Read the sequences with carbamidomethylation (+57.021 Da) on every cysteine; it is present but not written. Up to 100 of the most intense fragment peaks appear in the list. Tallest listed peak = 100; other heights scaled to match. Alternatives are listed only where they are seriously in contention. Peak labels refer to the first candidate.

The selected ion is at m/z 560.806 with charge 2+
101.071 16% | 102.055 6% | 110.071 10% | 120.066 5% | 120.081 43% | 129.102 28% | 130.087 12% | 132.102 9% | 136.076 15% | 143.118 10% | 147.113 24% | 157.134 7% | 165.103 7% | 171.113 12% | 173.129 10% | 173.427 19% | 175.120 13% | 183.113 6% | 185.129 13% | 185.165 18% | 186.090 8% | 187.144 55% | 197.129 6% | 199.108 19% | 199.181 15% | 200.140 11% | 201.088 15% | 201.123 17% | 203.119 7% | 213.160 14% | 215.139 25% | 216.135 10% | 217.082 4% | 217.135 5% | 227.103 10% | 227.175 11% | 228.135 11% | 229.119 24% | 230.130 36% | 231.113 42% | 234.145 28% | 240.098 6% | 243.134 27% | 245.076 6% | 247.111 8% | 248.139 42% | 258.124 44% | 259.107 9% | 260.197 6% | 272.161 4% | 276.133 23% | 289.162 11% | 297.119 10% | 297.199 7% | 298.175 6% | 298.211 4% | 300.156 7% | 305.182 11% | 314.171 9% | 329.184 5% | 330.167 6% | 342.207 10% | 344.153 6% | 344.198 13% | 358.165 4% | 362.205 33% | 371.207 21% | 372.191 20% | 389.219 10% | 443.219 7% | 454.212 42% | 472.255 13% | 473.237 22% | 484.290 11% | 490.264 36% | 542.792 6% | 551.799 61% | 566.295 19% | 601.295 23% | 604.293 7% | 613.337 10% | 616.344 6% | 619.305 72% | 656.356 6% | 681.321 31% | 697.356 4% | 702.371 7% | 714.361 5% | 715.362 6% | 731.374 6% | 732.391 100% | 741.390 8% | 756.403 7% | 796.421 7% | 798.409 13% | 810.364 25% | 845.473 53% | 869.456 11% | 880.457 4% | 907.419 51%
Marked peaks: y1 +K (147.113); y2 +S (234.145); y3 +A (305.182); y4 +G (362.205); y5 +Q (490.264); y6 +E (619.305); y7 +L (732.391); y8 +I (845.473); b2 +QF (276.133); b3 +I (389.219); y1-H2O (129.102); y1-NH3 (130.087); y2-H2O (216.135); y4-H2O (344.198); y5-H2O (472.255); y5-NH3 (473.237); y6-H2O (601.295); y7-NH3 (715.362); b2-H2O (258.124); b2-NH3 (259.107); b3-H2O (371.207); b3-NH3 (372.191); b4-H2O (484.290); b5-H2O (613.337); b6-H2O (741.390); b7-H2O (798.409); b8-H2O (869.456); a1 (101.071); a2 (248.139); precursor-H2O^2 (551.799); int(IL-CO) (199.181); int(LE-CO) (215.139); int(IL) (227.175); int(LE) (243.134); immonium E (102.055); immonium F (120.081)
Suggested sequence: QFILEQGASK
Probability correct: 99%
Other possibilities: nothing close
Elemental formula: C50H81N13O16; Calculated monoisotopic mass: 1119.5924 Da; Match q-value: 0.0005; Measured neutral mass: 1119.597 Da; Cleavage: one end was not made by the enzyme; Order not fixed by the main ion series: Q1-F2

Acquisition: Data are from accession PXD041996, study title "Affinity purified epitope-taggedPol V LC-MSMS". Sample organism: Arabidopsis thaliana. Recorded for this sample: strain: T87 cell line; material: cultured cells; genotype: stably expressing 3xFLAG-10xHis-NRPE1 and GFP; extract: anti-FLAG affinity purified Pol V complex; medium: JPL3 medium. The digesting enzyme was trypsin. Acquisition details: instrument Q Exactive, fragmentation HCD.